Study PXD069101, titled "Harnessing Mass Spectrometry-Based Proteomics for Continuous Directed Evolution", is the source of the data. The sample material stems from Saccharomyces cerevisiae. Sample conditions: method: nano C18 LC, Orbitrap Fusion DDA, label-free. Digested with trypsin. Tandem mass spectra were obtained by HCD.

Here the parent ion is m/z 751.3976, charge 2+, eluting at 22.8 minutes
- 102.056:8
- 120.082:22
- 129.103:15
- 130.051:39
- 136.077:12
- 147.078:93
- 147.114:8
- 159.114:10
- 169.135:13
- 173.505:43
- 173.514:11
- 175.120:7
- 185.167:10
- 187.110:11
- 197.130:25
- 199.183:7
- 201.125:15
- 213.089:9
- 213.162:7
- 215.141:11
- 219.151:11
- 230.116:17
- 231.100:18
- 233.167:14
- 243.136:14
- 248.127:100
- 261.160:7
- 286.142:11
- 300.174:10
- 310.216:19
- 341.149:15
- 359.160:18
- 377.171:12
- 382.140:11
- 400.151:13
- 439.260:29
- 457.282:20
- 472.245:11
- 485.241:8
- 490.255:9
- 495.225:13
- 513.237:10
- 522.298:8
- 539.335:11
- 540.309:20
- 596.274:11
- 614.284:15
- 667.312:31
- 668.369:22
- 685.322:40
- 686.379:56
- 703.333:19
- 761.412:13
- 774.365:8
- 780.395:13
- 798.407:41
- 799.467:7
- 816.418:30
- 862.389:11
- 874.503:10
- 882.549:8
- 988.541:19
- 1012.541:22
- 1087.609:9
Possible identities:
  IGDEVNIEVDLTGK [90%]
PTMs: none
Molecular formula: C64H108N16O25
Monoisotopic mass: 1500.7672 Da
Precursor error: +9.0 ppm
Share of listed intensity explained: 9%
Backbone bonds with an ion: 6 of 13
Species: Saccharomyces cerevisiae
Measured neutral mass: 1500.781 Da
Order taken from the database: I1-D3, E8-G13
Fragment assignments:
102.056: Imm-E
129.103: y1-H2O
147.114: y1
187.110: y2-NH3
286.142: b3
761.412: y7
874.503: y8
988.541: y9
1087.609: y10